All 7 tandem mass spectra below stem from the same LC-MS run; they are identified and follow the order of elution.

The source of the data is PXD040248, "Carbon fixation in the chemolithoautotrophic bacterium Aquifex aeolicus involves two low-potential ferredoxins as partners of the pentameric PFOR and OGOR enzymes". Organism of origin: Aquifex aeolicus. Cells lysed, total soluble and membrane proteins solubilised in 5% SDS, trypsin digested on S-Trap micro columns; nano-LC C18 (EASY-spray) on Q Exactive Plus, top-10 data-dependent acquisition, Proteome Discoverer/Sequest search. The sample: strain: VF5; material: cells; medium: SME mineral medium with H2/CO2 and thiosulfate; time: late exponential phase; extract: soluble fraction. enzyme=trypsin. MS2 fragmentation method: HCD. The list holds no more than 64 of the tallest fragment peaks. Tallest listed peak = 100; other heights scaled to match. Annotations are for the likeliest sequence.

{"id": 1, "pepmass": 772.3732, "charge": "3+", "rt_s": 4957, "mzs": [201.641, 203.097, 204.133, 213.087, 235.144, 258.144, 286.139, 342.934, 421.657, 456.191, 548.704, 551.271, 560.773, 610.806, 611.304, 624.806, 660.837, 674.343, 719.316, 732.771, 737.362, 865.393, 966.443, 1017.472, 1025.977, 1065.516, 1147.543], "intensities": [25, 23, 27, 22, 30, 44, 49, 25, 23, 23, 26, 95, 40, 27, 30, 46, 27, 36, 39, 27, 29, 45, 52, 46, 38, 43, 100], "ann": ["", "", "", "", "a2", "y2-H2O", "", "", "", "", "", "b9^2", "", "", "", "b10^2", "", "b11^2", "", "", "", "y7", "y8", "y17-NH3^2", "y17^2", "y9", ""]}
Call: VYSSLREEHFVTPEYAEEK via the M+2 peak
ID confidence: 0.90
Cleavages seen: 5 of 18

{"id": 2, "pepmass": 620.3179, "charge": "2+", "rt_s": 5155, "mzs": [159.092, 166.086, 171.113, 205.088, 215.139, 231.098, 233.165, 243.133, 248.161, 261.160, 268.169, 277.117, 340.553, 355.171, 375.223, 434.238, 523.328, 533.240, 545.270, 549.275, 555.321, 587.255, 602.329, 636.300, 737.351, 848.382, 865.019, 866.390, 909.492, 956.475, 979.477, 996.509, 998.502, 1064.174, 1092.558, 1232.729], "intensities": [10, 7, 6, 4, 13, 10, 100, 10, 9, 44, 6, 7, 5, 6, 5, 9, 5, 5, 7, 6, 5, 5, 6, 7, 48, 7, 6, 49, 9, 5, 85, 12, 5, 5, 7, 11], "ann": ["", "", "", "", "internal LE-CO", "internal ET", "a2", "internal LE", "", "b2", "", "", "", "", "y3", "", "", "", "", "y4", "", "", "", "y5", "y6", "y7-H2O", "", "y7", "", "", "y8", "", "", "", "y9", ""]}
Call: FLLETSC[+71.0371]VEK
ID confidence: 0.90
Precursor error: -0.3 ppm; Cleavages seen: 7 of 9

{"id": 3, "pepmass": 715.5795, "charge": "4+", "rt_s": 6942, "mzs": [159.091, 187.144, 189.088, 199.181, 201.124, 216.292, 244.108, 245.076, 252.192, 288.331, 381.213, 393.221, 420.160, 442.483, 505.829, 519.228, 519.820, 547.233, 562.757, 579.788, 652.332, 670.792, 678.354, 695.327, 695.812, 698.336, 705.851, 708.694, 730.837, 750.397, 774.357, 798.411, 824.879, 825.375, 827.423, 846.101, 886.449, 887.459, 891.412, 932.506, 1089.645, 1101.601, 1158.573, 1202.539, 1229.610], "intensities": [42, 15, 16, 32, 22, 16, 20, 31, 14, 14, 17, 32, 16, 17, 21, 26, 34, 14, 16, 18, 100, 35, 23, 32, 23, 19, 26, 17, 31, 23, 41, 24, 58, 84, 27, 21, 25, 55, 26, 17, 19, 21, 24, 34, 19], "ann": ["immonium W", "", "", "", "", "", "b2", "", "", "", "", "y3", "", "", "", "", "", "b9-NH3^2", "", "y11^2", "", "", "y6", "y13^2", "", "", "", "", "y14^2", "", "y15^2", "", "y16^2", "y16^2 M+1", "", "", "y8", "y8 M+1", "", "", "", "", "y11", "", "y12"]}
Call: WGFKGPNYC[+57.0215]VTSAC[+57.0215]ATGNHAIGDAFR via the M+2 peak
ID confidence: 0.90
Cleavages seen: 10 of 25

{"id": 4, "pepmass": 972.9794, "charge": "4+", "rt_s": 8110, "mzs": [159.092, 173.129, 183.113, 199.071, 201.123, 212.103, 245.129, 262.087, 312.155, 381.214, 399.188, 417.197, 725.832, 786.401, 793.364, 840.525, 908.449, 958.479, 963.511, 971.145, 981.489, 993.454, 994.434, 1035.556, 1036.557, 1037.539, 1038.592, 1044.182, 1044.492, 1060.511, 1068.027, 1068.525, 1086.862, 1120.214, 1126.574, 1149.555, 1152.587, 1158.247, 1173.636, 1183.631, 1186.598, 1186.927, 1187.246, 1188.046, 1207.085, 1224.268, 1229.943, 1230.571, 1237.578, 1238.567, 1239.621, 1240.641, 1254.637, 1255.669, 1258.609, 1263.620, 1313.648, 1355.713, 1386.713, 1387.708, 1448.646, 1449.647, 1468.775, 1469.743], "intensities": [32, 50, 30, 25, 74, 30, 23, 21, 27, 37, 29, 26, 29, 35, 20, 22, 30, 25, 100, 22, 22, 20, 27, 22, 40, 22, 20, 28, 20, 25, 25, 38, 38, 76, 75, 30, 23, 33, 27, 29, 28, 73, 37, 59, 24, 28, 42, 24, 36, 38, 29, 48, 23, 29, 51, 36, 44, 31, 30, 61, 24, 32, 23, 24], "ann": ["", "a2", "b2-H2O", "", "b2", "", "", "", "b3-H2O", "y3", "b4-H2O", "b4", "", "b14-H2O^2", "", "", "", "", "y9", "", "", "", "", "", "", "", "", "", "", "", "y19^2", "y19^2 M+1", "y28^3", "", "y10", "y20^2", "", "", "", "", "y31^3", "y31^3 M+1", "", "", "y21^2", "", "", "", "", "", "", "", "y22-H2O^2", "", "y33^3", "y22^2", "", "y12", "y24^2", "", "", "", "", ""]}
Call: ISESLVEGYHFVIDYGYTSEEITKYPEGTVVAYK via the M+2 peak
ID confidence: 0.90
Cleavages seen: 14 of 33

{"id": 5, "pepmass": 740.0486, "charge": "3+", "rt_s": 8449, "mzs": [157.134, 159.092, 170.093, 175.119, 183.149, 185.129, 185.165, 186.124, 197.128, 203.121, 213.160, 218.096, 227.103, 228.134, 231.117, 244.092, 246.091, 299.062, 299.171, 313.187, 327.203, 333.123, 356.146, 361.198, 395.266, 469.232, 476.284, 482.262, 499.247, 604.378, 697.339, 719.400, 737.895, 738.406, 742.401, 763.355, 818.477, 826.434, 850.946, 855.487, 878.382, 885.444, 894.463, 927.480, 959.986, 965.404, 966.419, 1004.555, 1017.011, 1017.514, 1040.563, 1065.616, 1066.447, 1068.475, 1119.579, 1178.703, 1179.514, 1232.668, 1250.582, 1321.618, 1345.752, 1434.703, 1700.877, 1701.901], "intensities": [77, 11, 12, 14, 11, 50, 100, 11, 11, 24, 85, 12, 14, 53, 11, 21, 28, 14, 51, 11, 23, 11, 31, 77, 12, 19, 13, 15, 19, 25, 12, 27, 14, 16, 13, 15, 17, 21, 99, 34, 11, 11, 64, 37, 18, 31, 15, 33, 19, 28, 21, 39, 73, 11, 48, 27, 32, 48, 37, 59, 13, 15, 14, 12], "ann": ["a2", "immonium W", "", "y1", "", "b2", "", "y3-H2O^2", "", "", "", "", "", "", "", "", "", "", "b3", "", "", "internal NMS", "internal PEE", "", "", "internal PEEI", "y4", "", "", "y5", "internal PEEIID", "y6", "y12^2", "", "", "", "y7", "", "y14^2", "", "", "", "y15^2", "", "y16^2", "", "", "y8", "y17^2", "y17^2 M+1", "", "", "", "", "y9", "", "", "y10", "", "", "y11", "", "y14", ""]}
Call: ALNMSPEEIIDWVDKSTLR via the M+1 peak
ID confidence: 0.99
Cleavages seen: 14 of 18

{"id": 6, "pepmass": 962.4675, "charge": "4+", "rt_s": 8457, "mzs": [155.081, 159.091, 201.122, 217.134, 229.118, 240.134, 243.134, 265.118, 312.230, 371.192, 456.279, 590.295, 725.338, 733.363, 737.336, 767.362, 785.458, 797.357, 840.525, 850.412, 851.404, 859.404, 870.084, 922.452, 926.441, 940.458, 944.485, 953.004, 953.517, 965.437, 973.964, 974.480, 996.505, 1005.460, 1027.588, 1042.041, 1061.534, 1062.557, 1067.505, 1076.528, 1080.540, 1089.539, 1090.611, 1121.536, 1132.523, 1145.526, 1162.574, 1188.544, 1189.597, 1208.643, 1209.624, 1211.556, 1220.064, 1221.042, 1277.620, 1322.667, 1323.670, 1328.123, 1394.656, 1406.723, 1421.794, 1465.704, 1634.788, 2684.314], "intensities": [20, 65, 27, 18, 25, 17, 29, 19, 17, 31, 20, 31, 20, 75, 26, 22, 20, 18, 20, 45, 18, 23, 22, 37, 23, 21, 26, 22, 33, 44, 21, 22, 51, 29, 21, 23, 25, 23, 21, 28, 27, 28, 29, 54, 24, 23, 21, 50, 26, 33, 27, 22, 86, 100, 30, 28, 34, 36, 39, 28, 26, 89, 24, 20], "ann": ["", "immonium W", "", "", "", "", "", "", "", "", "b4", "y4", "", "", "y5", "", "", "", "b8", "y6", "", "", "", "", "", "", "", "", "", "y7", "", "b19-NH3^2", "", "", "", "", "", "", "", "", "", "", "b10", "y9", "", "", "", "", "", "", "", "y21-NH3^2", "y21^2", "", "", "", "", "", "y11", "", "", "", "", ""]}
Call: KDVLTIGLSYTSQPFGEGAKDQDSWGVDLM[+15.9949]WEQK via the M+2 peak
ID confidence: 0.90
Cleavages seen: 10 of 33

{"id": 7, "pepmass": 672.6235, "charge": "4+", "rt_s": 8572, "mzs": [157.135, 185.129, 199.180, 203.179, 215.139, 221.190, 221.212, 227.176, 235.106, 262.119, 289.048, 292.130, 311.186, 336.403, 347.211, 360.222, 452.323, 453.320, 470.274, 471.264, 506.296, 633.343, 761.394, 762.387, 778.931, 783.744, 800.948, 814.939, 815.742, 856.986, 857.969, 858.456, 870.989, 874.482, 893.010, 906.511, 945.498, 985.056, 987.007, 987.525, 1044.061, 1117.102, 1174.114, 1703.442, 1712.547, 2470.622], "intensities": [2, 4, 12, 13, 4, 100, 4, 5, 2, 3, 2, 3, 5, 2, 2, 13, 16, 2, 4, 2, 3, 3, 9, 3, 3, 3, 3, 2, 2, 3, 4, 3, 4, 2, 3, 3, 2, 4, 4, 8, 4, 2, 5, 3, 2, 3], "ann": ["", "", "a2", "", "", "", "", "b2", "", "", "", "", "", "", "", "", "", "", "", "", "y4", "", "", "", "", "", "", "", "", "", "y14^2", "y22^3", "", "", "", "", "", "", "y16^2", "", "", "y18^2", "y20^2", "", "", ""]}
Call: LIIGGFIEEGLREIENFLHPYVK via the M+1 peak
ID confidence: 0.90
Cleavages seen: 7 of 22